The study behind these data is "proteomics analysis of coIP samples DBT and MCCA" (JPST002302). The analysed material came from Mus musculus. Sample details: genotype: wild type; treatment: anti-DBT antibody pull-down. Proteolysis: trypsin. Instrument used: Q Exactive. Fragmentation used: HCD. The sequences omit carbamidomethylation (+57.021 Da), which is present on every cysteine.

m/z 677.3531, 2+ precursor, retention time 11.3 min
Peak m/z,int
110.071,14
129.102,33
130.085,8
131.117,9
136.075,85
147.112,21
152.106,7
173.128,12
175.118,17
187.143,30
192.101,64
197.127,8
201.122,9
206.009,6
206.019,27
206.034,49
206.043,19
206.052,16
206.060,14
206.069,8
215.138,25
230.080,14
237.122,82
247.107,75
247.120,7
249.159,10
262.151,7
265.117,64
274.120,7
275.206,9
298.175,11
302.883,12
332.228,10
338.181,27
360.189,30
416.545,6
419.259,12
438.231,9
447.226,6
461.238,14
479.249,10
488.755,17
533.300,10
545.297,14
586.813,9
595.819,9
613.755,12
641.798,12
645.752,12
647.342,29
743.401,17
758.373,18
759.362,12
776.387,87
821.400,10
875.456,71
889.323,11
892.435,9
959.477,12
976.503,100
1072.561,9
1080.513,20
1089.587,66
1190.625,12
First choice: YTLTVENNSGKK
Certainty: firm
Other candidates: none
Modified residues: none | Theoretical neutral mass: 1352.6936 Da | Precursor error: -1.4 ppm | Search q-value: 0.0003 | Source protein: Titin (Ttn, A2ASS6) | Location: 30215-30226 | Neutral mass: 1352.692 Da
Peak identities: 147.112 = y1, 275.206 = y2, 332.228 = y3, 419.259 = y4, 533.300 = y5, 647.342 = y6, 776.387 = y7, 875.456 = y8, 438.231 = y8²⁺, 976.503 = y9, 488.755 = y9²⁺, 1089.587 = y10, 545.297 = y10²⁺, 1190.625 = y11, 595.819 = y11²⁺, 265.117 = b2, 479.249 = b4, 821.400 = b7, 129.102 = y1-H2O, 130.085 = y1-NH3, 758.373 = y7-H2O, 759.362 = y7-NH3, 959.477 = y9-NH3, 1072.561 = y10-NH3, 586.813 = y11-H2O²⁺, 247.107 = b2-H2O, 360.189 = b3-H2O, 461.238 = b4-H2O, 237.122 = a2, 173.128 = int. TV-CO, 187.143 = int. TL-CO, 197.127 = int. TL-H2O, 201.122 = int. TV, 215.138 = int. TL, 136.075 = Y immonium